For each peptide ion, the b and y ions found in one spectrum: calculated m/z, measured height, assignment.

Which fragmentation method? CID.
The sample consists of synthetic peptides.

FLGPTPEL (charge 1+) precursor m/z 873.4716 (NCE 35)
{613.334, 100} b6
{358.197, 68} y3
{516.282, 42} b5
{742.377, 40} b7
{556.298, 25} y5
{726.403, 6} y7
{459.245, 5} y4
{261.160, 1} b2
{318.181, 1} b3

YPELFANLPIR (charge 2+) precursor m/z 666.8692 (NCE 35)
{830.488, 100} y7
{585.338, 76} y10++
{683.420, 61} y6
{385.256, 46} y3
{943.572, 40} y8
{1072.615, 32} y9
{612.383, 31} y5
{390.166, 23} b3
{498.340, 20} y4
{503.250, 19} b4
{261.123, 15} b2
{650.318, 14} b5
{721.356, 8} b6
{948.483, 8} b8
{835.398, 5} b7
{536.811, 3} y9++
{1158.619, 3} b10
{1169.668, 3} y10
{288.203, 1} y2

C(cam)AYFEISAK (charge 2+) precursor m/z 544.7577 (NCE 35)
{857.440, 100} y7
{694.377, 54} y6
{395.138, 40} b3
{232.075, 24} b2
{418.266, 15} y4
{305.182, 13} y3
{671.249, 7} b5
{429.224, 6} y7++
{784.333, 4} b6
{928.477, 4} y8
{942.403, 3} b8
{218.150, 2} y2
{347.692, 2} y6++
{871.365, 1} b7

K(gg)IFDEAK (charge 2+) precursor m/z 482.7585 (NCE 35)
{609.288, 100} y5
{747.367, 45} b5
{218.150, 35} y2
{356.229, 32} b2
{618.325, 18} b4
{347.193, 17} y3
{462.219, 16} y4
{818.404, 15} b6
{503.298, 11} b3
{722.372, 9} y6
{147.113, 5} y1

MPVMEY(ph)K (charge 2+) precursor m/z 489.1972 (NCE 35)
{423.677, 100} y6++
{846.347, 49} y6
{650.226, 40} y4
{749.294, 37} y5
{328.169, 26} b3
{390.142, 24} y2
{588.252, 17} b5
{519.185, 14} y3
{375.151, 9} y5++
{459.209, 8} b4
{229.101, 6} b2
{831.282, 2} b6

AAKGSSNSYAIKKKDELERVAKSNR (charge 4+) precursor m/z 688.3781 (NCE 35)
{827.445, 100} y22+++
{601.336, 18} y10++
{786.944, 15} y13++
{870.144, 15} y23+++
{808.438, 13} y21+++
{722.897, 11} y12++
{779.428, 10} y20+++
{821.450, 8} b23+++
{775.420, 7} b15++
{536.815, 5} y9++
{658.849, 5} y11++
{850.992, 4} y14++
{907.534, 4} y15++
{525.764, 3} b11++
{750.417, 3} y19+++
{943.053, 3} y16++
{415.230, 2} b5
{567.664, 2} y14+++
{605.358, 2} y15+++
{674.394, 2} y6
{712.403, 2} y18+++
{839.942, 2} b16++
{1024.584, 2} y17++
{1050.521, 2} b11
{616.305, 1} b7
{629.037, 1} y16+++
{641.006, 1} b18+++
{717.907, 1} b14++
{859.465, 1} b24+++
{937.437, 1} b10
{1068.100, 1} y18++

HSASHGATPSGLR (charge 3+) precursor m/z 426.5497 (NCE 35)
{529.309, 100} y5
{375.170, 67} b8++
{324.646, 56} b7++
{570.791, 44} y12++
{289.128, 41} b6++
{630.357, 36} y6
{265.158, 28} y5++
{315.682, 28} y6++
{260.617, 23} b5++
{758.416, 18} y8
{520.226, 13} b5
{379.711, 10} y8++
{527.275, 10} y11++
{701.394, 10} y7
{173.116, 8} y3++
{383.167, 8} b4
{552.265, 8} b12++
{225.098, 5} b2
{296.135, 5} b3
{345.224, 5} y3
{432.257, 5} y4
{491.757, 5} y10++
{495.723, 5} b11++
{749.333, 5} b8
{175.119, 3} y1
{288.203, 3} y2
{351.201, 3} y7++
{648.285, 3} b7